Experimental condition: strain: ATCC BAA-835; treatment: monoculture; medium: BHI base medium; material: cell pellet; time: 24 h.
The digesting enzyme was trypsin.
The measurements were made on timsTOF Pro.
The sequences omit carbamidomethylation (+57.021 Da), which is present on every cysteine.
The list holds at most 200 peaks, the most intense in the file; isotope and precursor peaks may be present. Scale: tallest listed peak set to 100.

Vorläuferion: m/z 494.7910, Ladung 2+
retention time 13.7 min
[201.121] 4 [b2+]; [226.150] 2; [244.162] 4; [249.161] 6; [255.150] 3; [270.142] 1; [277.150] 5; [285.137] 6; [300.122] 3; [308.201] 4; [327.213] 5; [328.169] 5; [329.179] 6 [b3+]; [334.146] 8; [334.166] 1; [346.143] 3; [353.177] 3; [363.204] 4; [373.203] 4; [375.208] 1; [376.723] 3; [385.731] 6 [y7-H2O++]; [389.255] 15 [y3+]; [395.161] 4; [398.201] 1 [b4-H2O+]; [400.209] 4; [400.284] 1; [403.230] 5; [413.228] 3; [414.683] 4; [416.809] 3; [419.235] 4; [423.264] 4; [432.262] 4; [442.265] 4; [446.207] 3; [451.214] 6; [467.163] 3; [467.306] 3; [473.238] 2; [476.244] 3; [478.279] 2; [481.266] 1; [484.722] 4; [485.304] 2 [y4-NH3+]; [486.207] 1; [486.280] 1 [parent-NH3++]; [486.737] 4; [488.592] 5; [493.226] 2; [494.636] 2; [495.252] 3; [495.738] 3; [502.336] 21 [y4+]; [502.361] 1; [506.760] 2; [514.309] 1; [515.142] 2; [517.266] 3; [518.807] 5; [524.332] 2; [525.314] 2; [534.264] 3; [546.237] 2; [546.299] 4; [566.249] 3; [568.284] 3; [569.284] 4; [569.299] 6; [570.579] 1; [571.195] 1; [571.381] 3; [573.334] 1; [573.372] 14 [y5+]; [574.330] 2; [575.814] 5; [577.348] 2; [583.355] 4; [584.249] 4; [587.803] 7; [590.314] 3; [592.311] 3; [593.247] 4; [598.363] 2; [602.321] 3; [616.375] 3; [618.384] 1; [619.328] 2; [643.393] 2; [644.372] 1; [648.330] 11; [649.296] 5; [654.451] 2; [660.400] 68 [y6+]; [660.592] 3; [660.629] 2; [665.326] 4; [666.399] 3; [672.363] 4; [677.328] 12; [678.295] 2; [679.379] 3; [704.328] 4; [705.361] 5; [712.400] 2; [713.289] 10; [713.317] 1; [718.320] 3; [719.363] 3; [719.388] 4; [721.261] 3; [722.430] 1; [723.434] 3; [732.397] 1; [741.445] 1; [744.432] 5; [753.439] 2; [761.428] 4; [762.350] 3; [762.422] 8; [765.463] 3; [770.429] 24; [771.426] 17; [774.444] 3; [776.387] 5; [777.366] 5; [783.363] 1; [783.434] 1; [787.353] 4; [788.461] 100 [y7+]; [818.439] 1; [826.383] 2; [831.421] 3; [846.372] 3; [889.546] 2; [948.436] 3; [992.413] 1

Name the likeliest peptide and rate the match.
TVQSALTIR 0.98

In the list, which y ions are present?
y3, y4, y5, y6 and y7.

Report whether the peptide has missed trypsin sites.
There are none.

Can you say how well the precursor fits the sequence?
The deviation from the calculated m/z of 494.7929 is -3.9 ppm.